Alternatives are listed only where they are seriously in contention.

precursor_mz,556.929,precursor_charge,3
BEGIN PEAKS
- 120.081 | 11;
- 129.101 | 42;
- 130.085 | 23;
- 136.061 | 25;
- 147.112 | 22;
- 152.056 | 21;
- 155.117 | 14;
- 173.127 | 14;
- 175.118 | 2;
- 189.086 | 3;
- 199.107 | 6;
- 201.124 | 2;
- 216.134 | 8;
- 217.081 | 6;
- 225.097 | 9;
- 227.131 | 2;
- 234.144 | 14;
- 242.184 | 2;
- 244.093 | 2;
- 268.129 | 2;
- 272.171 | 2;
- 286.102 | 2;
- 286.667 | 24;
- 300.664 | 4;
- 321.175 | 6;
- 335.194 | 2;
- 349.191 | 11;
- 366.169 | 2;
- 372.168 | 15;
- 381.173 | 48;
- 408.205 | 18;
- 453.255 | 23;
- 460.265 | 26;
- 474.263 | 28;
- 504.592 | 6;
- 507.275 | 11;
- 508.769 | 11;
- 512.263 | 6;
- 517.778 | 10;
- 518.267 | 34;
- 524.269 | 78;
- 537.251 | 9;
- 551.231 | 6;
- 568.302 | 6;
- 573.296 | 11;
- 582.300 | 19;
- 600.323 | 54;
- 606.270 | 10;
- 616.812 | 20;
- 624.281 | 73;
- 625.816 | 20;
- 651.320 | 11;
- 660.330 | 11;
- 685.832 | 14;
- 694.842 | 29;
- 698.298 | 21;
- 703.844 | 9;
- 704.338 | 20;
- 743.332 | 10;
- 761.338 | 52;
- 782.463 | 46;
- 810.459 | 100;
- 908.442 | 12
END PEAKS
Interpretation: S(+79.97)INRFPLHSESSSK (prob. 99%)
Calculated monoisotopic mass: 1667.7668 Da
Bond coverage: 10 of 13
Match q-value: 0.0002
Protein match: XIAP-associated factor 1 (XAF1, Q6GPH4)
Location: 216-229
Observed mass: 1667.765 Da
Residues the ladder does not order: S1-I2, N3-R4, P6-L7
Annotation: y1 (147.112); y2 (234.144); y3 (321.175); y4 (408.205); y5 (537.251); y6 (624.281); y7 (761.338); y7++ (381.173); y12++ (694.842); b4 (551.231); b5 (698.298); b7 (908.442); y1-H2O (129.101); y1-NH3 (130.085); y2-H2O (216.134); y6-H2O (606.270); y7-H2O (743.332); y7-H2O++ (372.168); b4-H3PO4 (453.255); b4-H3PO4++ (227.131); b5-H3PO4 (600.323); b5-H3PO4++ (300.664); b6-H3PO4++ (349.191); b7-H3PO4 (810.459); b8-H3PO4++ (474.263); b9-H3PO4++ (517.778); b10-H3PO4++ (582.300); b11-H3PO4++ (625.816); precursor-H3PO4+++ (524.269); int(SE-CO) (189.086); int(SE) (217.081); int(HS) (225.097); imm(F) (120.081)

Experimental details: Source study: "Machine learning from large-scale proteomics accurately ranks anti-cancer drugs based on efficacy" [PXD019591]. Sampled organism(s): Homo sapiens. Conditions of this sample: material: cancer cell line. The proteins underwent trypsin digestion. Acquisition instrument: Q Exactive Plus.